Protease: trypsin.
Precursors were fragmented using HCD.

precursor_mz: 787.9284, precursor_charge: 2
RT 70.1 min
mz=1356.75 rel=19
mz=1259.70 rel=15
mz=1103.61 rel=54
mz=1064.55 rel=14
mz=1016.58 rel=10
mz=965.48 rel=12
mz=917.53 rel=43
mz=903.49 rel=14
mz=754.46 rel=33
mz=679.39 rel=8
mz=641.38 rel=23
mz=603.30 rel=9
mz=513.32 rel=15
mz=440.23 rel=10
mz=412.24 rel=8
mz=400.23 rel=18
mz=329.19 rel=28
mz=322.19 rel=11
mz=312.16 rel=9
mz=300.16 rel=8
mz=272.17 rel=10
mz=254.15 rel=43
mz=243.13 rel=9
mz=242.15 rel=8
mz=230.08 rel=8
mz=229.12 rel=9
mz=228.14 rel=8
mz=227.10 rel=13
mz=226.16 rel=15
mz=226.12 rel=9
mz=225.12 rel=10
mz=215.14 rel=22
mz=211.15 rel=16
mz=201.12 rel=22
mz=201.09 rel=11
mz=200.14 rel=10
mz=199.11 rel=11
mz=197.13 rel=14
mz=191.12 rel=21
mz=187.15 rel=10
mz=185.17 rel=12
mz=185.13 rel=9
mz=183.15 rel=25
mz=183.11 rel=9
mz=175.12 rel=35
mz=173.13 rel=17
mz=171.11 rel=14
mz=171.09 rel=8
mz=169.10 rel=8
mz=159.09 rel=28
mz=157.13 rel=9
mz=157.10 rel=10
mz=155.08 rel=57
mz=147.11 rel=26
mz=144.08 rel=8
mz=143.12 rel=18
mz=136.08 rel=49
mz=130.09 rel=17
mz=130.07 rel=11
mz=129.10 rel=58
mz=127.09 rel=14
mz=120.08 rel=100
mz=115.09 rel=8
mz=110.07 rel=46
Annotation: 175.12 -> y1 | 329.19 -> y3 | 400.23 -> y4 | 513.32 -> y5 | 641.38 -> y6 | 754.46 -> y7 | 917.53 -> y8 | 1103.61 -> y9 | 1259.70 -> y11 | 1356.75 -> y12 | 191.12 -> a2 | 226.12 -> internal APG | 254.15 -> internal PGV | 440.23 -> internal PGVW | 603.30 -> internal PGVWY | 120.08 -> imm(F) | 136.08 -> imm(Y) | 159.09 -> imm(W)
Rank 1: AFPGVWYLQLAPGR
Match probability: 99%
Mods: none
Elemental formula: C77H111N19O17
Calculated monoisotopic mass: 1573.8405 Da
Precursor mass error: +1.1 ppm
Explained intensity: 45%
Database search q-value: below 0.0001
Residues the ladder does not order: A1-F2, G4-V5, P12-G13